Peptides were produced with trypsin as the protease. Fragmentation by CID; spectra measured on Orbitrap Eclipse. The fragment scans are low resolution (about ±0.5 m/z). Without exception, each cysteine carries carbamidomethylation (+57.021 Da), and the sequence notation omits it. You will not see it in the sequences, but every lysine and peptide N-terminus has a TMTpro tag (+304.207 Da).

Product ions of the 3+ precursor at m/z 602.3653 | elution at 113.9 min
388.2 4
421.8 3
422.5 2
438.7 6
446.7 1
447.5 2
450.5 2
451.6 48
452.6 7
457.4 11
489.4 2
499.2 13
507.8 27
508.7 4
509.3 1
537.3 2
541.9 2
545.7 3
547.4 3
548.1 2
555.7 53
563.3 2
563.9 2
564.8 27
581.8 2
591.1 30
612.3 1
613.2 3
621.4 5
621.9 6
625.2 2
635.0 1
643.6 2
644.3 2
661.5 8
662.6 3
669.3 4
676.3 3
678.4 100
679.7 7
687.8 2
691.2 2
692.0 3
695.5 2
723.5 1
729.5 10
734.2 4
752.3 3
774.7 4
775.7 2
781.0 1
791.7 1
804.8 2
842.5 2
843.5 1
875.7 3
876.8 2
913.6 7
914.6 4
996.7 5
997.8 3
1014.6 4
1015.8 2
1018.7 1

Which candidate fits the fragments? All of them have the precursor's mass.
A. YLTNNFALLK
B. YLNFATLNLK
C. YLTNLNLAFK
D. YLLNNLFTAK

It's B: YLNFATLNLK. Count of matched b and y ions: 5 for A, 13 for B, 4 for C and 6 for D.

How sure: almost certain
Peak labels:
y1 451.6
y1 13C 452.6
b5++ 457.4
b6-H2O++ 499.2
b6++ 507.8
y7++ or b7-H2O++ 555.7
b7++ or y2 564.8
y3-NH3 661.5
y3-NH3 13C 662.6
b3 695.5
b4 842.5
b4 13C 843.5
b5 913.6
b5 13C 914.6
b6 1014.6
b6 13C 1015.8